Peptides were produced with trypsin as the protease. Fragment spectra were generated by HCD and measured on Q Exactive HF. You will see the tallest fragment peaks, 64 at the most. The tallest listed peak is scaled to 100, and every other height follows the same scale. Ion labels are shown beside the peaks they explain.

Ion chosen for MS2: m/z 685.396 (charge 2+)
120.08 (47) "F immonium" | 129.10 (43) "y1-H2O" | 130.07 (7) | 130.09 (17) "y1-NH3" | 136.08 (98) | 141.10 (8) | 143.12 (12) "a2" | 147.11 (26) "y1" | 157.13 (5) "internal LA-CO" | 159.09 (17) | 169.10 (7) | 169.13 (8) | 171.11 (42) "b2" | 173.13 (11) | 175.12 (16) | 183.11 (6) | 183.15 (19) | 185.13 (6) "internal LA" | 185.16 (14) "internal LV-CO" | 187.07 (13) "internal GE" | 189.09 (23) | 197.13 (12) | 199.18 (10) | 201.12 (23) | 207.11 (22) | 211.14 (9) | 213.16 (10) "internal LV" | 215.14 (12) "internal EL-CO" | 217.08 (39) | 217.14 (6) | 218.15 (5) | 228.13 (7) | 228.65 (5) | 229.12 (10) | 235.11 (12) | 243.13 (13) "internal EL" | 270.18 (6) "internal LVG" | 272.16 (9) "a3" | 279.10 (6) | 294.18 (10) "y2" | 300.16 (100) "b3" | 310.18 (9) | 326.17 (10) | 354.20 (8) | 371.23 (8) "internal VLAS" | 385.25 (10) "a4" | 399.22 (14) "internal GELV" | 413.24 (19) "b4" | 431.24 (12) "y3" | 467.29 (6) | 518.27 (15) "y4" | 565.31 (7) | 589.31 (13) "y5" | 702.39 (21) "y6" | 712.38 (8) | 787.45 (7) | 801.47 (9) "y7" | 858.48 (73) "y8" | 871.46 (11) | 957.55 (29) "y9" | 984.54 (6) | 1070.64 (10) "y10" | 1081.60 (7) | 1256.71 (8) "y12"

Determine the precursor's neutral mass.
1368.777 Da, from (m/z − 1.00728) × 2.

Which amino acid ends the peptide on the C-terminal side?
Residue: lysine (K).

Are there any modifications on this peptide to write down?
Negative.

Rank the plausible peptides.
IGELVGVLASHFK, probability 0.99

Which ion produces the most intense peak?
m/z 300.16 = b3; the first 3 residues (IGE), charge 1+.

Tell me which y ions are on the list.
y1, y2, y3, y4, y5, y6, y7, y8, y9, y10 and y12.